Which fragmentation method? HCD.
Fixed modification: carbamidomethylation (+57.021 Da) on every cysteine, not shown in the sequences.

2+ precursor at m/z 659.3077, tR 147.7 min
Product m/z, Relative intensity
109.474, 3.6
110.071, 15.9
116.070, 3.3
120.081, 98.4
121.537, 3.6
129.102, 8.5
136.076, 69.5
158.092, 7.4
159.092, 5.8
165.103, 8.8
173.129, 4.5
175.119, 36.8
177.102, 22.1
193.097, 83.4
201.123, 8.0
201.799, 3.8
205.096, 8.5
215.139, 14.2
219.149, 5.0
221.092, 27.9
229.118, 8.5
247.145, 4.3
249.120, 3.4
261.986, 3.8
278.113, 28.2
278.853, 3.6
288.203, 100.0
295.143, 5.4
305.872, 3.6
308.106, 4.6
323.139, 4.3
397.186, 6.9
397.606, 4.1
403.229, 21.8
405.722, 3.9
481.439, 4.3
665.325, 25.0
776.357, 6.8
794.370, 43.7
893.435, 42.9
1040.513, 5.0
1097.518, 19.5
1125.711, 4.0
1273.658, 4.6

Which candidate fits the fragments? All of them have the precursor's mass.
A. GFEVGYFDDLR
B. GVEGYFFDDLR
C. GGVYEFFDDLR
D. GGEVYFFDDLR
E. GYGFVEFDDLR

Answer: E
Matching b and y ions: 5 for A, 4 for B, 4 for C, 4 for D and 10 for E.

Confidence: firm, 99%
Peak identities: 288.203 (y2); 120.081 (imm(F)); 193.097 (a2); 136.076 (imm(Y)); 794.370 (y6); 893.435 (y7); 175.119 (y1); 278.113 (b3); 221.092 (b2); 665.325 (y5); 177.102 (internal GF-28); 403.229 (y3); 1097.518 (y9); 205.096 (internal GF); 229.118 (internal VE); 201.123 (internal VE-28); 158.092 (y1-17); 776.357 (y6-18); 1040.513 (y8); 219.149 (internal FV-28); 247.145 (internal FV)